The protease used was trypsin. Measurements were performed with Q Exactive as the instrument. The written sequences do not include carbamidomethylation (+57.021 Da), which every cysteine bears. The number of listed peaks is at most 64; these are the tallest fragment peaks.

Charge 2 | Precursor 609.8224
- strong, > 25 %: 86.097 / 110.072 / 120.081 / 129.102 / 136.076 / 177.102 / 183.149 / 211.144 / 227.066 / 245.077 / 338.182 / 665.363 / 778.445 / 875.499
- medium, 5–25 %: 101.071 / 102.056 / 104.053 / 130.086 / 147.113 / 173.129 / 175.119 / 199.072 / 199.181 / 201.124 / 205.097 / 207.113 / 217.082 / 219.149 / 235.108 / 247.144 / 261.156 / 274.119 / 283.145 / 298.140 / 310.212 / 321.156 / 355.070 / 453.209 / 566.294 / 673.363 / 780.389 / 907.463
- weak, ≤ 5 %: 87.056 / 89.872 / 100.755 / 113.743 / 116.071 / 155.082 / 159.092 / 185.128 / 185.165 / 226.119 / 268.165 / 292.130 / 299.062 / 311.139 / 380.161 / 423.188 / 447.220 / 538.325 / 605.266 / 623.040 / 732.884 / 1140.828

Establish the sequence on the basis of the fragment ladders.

Precursor: m/z 609.8224; charge: 2+; neutral mass: 1217.630 Da.

Starting from water plus a proton (19.018), the y series reads from the C-terminus:
y1 175.119: +156.101 = R
y2 338.182: +163.063 = Y
y3 453.209: +115.027 = D
y4 566.294: +113.085 = L/I
y5 665.363: +99.069 = V
y6 778.445: +113.082 = L/I
y7 875.499: +97.054 = P
Interval from the last y ion to the full peptide (MH+): 343.14 = a stretch that the mass alone does not identify

Together the steps give (343.14 Da)PLVLDYR, with each open stretch written as its mass. I and L are not distinguished.

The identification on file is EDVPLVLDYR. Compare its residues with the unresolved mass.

Gap 343.14 -> EDV (343.138)
Total: 1217.629 Da calculated, 1217.630 Da from the precursor.

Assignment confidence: near certain, 99%
What each peak is: 175.119 (y1 +R), 338.182 (y2 +Y), 453.209 (y3 +D), 566.294 (y4 +L), 665.363 (y5 +V), 778.445 (y6 +L), 875.499 (y7 +P), 245.077 (b2 +ED), 321.156 (y2-NH3), 227.066 (b2-H2O), 423.188 (b4-H2O), 102.056 (a1), 217.082 (a2), 183.149 (internal-PL-CO), 211.144 (internal-PL), 310.212 (internal-VPL), 538.325 (internal-PLVLD), 86.097 (imm. L/I), 136.076 (imm. Y)